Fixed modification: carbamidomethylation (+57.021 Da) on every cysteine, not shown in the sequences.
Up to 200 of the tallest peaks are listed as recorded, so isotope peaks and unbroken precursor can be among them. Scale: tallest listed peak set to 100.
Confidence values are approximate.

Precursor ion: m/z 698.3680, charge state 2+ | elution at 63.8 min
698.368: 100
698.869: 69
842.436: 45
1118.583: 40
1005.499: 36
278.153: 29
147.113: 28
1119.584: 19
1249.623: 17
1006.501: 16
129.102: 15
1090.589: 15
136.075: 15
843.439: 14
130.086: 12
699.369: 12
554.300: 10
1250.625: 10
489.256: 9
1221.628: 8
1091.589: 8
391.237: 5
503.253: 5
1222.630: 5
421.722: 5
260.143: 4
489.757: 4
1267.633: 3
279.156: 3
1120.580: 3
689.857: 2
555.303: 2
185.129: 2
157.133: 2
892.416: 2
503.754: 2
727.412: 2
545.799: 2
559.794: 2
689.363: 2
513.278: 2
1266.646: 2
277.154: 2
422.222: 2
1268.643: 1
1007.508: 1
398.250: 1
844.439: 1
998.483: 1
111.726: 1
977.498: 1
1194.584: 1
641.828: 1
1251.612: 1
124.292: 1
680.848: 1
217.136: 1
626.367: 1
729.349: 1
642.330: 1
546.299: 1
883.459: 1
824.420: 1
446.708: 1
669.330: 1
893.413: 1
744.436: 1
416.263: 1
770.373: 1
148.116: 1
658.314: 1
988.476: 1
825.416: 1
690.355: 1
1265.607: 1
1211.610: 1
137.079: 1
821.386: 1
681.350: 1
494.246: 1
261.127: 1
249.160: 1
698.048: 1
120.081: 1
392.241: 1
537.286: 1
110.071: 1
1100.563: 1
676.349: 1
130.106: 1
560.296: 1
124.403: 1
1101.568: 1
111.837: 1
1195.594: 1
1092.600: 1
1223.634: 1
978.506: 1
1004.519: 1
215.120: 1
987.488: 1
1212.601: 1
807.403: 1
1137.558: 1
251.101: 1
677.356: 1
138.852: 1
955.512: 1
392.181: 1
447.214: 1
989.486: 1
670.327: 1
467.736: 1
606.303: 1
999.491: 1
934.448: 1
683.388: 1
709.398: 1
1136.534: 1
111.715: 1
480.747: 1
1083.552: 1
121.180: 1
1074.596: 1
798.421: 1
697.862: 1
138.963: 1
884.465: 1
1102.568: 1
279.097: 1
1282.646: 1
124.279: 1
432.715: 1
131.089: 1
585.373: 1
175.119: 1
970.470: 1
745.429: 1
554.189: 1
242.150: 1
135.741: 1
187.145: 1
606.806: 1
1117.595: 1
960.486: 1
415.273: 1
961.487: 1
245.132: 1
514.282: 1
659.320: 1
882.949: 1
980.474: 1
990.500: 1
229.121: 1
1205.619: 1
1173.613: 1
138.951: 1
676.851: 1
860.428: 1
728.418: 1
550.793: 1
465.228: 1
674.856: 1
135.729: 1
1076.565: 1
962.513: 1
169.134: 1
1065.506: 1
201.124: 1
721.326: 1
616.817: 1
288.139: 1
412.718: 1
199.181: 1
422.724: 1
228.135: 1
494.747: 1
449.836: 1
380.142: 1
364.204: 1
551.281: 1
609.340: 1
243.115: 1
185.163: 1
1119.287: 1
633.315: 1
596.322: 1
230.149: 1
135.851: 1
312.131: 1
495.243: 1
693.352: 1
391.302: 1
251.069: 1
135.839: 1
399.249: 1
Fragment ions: 129.102 = y1-H2O, 130.086 = y1-NH3, 130.106 = y1-H2O M+1, 131.089 = y1-NH3 M+1, 136.075 = imm Y, 137.079 = imm Y M+1, 147.113 = y1, 148.116 = y1 M+1, 157.133 = a2, 185.129 = b2, 217.136 = internal LM-CO, 242.150 = b3, 245.132 = internal LM, 249.160 = internal YL-CO, 251.101 = internal DY-CO, 260.143 = y2-H2O, 261.127 = y2-NH3, 277.154 = internal YL, 278.153 = y2, 279.097 = internal DY, 279.156 = y2 M+1, 364.204 = b7^2, 380.142 = internal TDY, 391.237 = y3, 392.181 = internal DYL, 392.241 = y3 M+1, 398.250 = b4, 412.718 = b8-H2O^2, 421.722 = b8^2, 422.222 = b8^2 M+1, 422.724 = b8^2 M+2, 494.246 = b9-H2O^2, 494.747 = b9-H2O^2 M+1, 503.253 = b9^2, 503.754 = b9^2 M+1, 513.278 = b5, 514.282 = b5 M+1, 550.793 = b10-H2O^2, 551.281 = b10-NH3^2, 554.300 = y4, 555.303 = y4 M+1, 559.794 = b10^2, 560.296 = b10^2 M+1, 606.303 = y10^2, 606.806 = y10^2 M+1, 609.340 = b6-NH3, 626.367 = b6, 633.315 = y11-NH3^2, 641.828 = y11^2, 642.330 = y11^2 M+1, 669.330 = y5, 689.363 = precursor-H2O^2, 689.857 = precursor-NH3^2, 690.355 = precursor-NH3^2 M+1, 698.368 = precursor^2, 698.869 = precursor^2 M+1, 699.369 = precursor^2 M+2, 709.398 = b7-H2O, 727.412 = b7, 728.418 = b7 M+1, 770.373 = y6, 824.420 = b8-H2O, 825.416 = b8-H2O M+1, 842.436 = b8, 843.439 = b8 M+1, 844.439 = b8 M+2, 883.459 = y7, 884.465 = y7 M+1, 977.498 = a9, 978.506 = a9 M+1, 980.474 = y8-H2O, 987.488 = b9-H2O, 988.476 = b9-NH3, 989.486 = b9-NH3 M+1, 998.483 = y8, 999.491 = y8 M+1, 1005.499 = b9, 1006.501 = b9 M+1, 1007.508 = b9 M+2, 1090.589 = a10, 1091.589 = a10 M+1, 1092.600 = a10 M+2, 1100.563 = b10-H2O, 1101.568 = b10-H2O M+1, 1102.568 = b10-H2O M+2, 1118.583 = b10, 1119.584 = b10 M+1, 1120.580 = b10 M+2, 1137.558 = y9-NH3, 1194.584 = y10-NH3, 1195.594 = y10-NH3 M+1, 1211.610 = y10, 1221.628 = a11, 1222.630 = a11 M+1, 1223.634 = a11 M+2, 1249.623 = b11, 1250.625 = b11 M+1, 1265.607 = y11-NH3, 1282.646 = y11
Leading candidate: LAGRDLTDYLMK 99%
Error: -1.0 ppm; Share of listed intensity explained: 90%; Measured neutral mass: 1394.721 Da; Peptide ends: one end was not made by the enzyme; Residues whose order the peaks leave open: none

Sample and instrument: Organisms in this study: Homo sapiens and Mus musculus. Experimental condition: strain: C57BL/6; material: cerebellum; genotype: wild type; extract: whole tissue lysate (8 M urea); method: Orbitrap Exploris 480. Proteolysis: trypsin. Fragmented by HCD.